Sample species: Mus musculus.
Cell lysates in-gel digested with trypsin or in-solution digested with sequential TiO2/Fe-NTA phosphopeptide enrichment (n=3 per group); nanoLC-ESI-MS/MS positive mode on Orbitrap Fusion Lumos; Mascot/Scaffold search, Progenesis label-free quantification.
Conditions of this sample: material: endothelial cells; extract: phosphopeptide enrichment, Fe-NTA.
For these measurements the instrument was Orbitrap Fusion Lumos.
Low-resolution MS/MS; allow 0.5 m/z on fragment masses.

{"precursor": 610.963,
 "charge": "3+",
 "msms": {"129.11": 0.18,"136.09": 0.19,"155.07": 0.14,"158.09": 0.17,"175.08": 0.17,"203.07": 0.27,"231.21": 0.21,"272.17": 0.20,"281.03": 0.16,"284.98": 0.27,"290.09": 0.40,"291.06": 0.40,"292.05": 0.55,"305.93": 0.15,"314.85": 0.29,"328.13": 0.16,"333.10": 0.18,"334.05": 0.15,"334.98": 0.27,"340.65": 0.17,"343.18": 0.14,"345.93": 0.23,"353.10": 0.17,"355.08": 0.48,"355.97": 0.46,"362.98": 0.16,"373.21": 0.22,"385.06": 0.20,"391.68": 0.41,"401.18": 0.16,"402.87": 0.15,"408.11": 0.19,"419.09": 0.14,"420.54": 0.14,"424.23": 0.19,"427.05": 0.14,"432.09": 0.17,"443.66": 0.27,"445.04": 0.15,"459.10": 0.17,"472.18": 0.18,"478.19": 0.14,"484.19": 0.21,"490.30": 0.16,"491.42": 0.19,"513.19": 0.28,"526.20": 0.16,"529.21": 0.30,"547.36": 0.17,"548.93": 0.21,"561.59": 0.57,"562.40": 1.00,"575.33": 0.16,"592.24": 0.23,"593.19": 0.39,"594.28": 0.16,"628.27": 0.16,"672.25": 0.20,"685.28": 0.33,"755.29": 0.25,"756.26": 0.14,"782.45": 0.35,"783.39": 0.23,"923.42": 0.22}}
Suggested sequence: TEEVRAS(ph)PVPGPGTPTR 90%; alternatively T(ph)EEVRASPVPGPGTPTR 5%
Localization is not certain.
Modifications: phosphorylation on S7
Matched intensity: 23%
Bond coverage: 7 of 16
Protein match: TBC1 domain family member 10B (Tbc1d10b, Q8BHL3)
Position in protein: 123-139
Neutral mass: 1829.867 Da
Explained peaks under the best match: 175.08 = y1, 373.21 = y3, 628.27 = y6, 314.85 = y6 2+, 685.28 = y7, 782.45 = y8, 391.68 = y8 2+, 231.21 = b2, 459.10 = b4, 158.09 = y1-NH3, 755.29 = b7-H3PO4, 203.07 = a2, 427.05 = b8-H3PO4 2+ or b7 2+, 756.26 = b7-H3PO4 13C, 783.39 = y8 13C